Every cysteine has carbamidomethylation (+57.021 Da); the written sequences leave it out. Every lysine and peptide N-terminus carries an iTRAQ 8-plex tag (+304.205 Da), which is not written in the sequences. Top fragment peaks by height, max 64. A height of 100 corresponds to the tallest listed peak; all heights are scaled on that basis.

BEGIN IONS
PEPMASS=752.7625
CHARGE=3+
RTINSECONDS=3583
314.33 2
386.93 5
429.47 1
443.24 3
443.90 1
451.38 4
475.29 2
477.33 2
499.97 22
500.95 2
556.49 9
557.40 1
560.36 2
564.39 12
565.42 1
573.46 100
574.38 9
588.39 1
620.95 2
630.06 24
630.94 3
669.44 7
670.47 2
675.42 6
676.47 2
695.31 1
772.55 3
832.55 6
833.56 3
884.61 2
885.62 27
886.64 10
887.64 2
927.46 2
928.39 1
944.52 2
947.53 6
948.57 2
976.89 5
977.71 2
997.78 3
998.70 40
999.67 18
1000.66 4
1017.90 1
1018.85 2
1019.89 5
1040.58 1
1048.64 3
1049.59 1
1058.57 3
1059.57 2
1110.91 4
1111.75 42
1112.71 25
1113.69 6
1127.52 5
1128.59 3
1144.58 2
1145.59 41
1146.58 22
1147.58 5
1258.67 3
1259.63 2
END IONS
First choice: VGVDPLIIPTDYW[+31.9898]K
Match probability: 90%
Mods: dioxidation on W13
Calculated monoisotopic mass: 2255.2663 Da
Error: -0.3 ppm
Explained intensity: 81%
Bonds covered: 11 of 13
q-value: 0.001
Protein match: Xaa-Pro aminopeptidase 1 (Xpnpep1, O54975)
Position in protein: 117-130
Observed mass: 2255.266 Da
Explained peaks:
451.38	y1
499.97	b7 2+
556.49	b8 2+
560.36	b3
573.46	y6 2+
620.95	y7-H2O 2+
630.06	y7 2+
669.44	y2
670.47	y2 isotope
675.42	b4
676.47	b4 isotope
772.55	b5
832.55	y3
833.56	y3 isotope
885.62	b6
886.64	b6 isotope
947.53	y4
948.57	y4 isotope
998.70	b7
999.67	b7 isotope
1048.64	y5
1049.59	y5 isotope
1111.75	b8
1112.71	b8 isotope
1127.52	y6-H2O
1145.59	y6
1146.58	y6 isotope
1258.67	y7
1259.63	y7 isotope

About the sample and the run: Derived from Rattus rattus. Proteolytic enzyme: trypsin. Acquisition: CID on LTQ Orbitrap Velos. The fragment scans are low resolution (about ±0.5 m/z).